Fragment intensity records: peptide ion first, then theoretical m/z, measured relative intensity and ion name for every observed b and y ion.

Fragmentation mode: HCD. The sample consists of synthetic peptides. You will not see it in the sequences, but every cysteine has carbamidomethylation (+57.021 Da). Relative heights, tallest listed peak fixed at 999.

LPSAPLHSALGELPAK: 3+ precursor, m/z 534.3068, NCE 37
- 147.113,250 y1
- 211.144,160 b2
- 218.150,130 y2
- 298.176,20 b3
- 315.203,999 y3
- 358.708,20 b7(2+)
- 369.213,40 b4
- 402.224,10 b8(2+)
- 428.287,210 y4
- 437.743,30 b9(2+)
- 466.266,150 b5
- 511.785,290 y10(2+)
- 557.329,30 y5
- 568.327,30 y11(2+)
- 579.350,20 b6
- 587.317,30 b12(2+)
- 614.351,200 y6
- 616.854,260 y12(2+)
- 643.859,20 b13(2+)
- 652.372,100 y13(2+)
- 695.888,140 y14(2+)
- 727.435,130 y7
- 744.414,50 y15(2+)
- 798.472,130 y8
- 874.478,30 b9
- 885.504,300 y9
- 1022.563,120 y10
- 1135.647,40 y11
- 1173.626,60 b12
- 1232.700,30 y12

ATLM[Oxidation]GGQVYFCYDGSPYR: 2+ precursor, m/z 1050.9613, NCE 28
- 175.119,70 y1
- 286.176,80 b3
- 433.212,200 b4
- 435.235,360 y3
- 522.267,30 y4
- 547.254,30 b6
- 579.289,300 y5
- 675.313,100 b7
- 694.315,220 y6
- 774.381,230 b8
- 857.379,240 y7
- 908.377,120 y15(2+)
- 937.445,50 b9
- 964.919,100 y16(2+)
- 1017.409,460 y8
- 1164.478,569 y9
- 1327.541,999 y10
- 1426.610,360 y11
- 1554.668,50 y12
- 1611.690,80 y13
- 1668.711,160 y14

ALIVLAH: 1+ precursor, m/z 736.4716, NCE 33
- 156.077,929 y1
- 185.128,290 b2
- 227.114,709 y2
- 298.213,999 b3
- 340.198,390 y3
- 397.281,999 b4
- 439.266,190 y4
- 510.365,340 b5
- 581.402,140 b6

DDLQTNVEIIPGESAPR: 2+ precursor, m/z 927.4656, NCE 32
- 175.119,10 y1
- 231.061,50 b2
- 272.172,60 y2
- 343.209,30 y3
- 344.145,100 b3
- 430.241,90 y4
- 472.204,40 b4
- 573.251,50 b5
- 616.305,30 y6
- 687.294,20 b6
- 713.358,999 y7
- 786.363,80 b7
- 826.442,300 y8
- 915.405,30 b8
- 939.526,210 y9
- 1028.490,20 b9
- 1068.568,430 y10
- 1167.637,150 y11
- 1281.680,160 y12
- 1382.727,170 y13

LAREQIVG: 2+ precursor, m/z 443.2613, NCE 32
- 175.108,200 y2
- 185.128,20 b2
- 299.669,110 b5(2+)
- 341.230,30 b3
- 356.211,20 b6(2+)
- 470.272,50 b4
- 598.331,999 b5
- 701.394,30 y6
- 711.415,749 b6
- 772.431,30 y7

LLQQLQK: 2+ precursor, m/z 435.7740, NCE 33
- 147.113,708 y1
- 227.175,312 b2
- 275.171,343 y2
- 355.234,73 b3
- 379.232,62 y6(2+)
- 388.255,458 y3
- 483.293,114 b4
- 516.314,427 y4
- 644.373,999 y5
- 757.457,645 y6

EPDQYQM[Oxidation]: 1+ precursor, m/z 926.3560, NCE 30
- 166.053,204 y1
- 294.112,999 y2
- 457.175,613 y3
- 470.188,454 b4
- 633.251,386 b5
- 761.310,295 b6

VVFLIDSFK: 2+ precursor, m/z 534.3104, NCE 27
- 147.113,10 y1
- 199.144,539 b2
- 294.181,20 y2
- 346.213,110 b3
- 381.213,60 y3
- 435.242,110 y7(2+)
- 459.297,20 b4
- 484.776,20 y8(2+)
- 496.240,90 y4
- 609.324,270 y5
- 722.408,200 y6
- 869.477,999 y7
- 968.545,60 y8

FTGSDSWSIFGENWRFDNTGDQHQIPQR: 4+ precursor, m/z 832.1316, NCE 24
- 175.119,139 y1
- 249.123,558 b2
- 306.145,70 b3
- 393.177,46 b4
- 400.230,302 y3
- 453.749,70 y7(2+)
- 508.204,163 b5
- 513.314,93 y4
- 595.236,93 b6
- 647.318,70 y11(2+)
- 733.342,163 y18(3+)
- 778.366,46 y13(2+)
- 778.432,46 y6
- 781.315,70 b7
- 782.365,558 y19(3+)
- 820.060,139 y20(3+)
- 849.070,767 y21(3+)
- 856.417,46 y14(2+)
- 911.097,418 y22(3+)
- 940.108,372 y23(3+)
- 978.450,256 y24(3+)
- 981.431,46 b9
- 1007.461,163 y25(3+)
- 1008.450,209 b26(3+)
- 1026.468,999 y26(3+)
- 1060.150,116 y27(3+)
- 1073.966,70 b18(2+)
- 1099.510,116 y18(2+)
- 1173.044,302 y19(2+)
- 1229.586,93 y20(2+)
- 1273.102,186 y21(2+)

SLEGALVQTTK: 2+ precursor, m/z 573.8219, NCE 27
- 147.113,30 y1
- 201.123,599 b2
- 248.160,40 y2
- 330.166,110 b3
- 345.213,10 y6(2+)
- 349.208,120 y3
- 387.187,30 b4
- 458.225,60 b5
- 473.764,20 y9(2+)
- 477.267,260 y4
- 530.306,20 y10(2+)
- 571.309,30 b6
- 576.335,390 y5
- 689.419,360 y6
- 760.456,150 y7
- 817.478,769 y8
- 946.520,999 y9

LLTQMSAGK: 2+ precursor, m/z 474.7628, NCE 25
- 147.113,50 y1
- 204.134,30 y2
- 227.175,320 b2
- 275.171,30 y3
- 311.155,20 y6(2+)
- 328.223,30 b3
- 361.679,120 y7(2+)
- 362.203,50 y4
- 418.221,40 y8(2+)
- 493.244,130 y5
- 621.302,120 y6
- 722.350,999 y7
- 745.391,20 b7
- 835.434,130 y8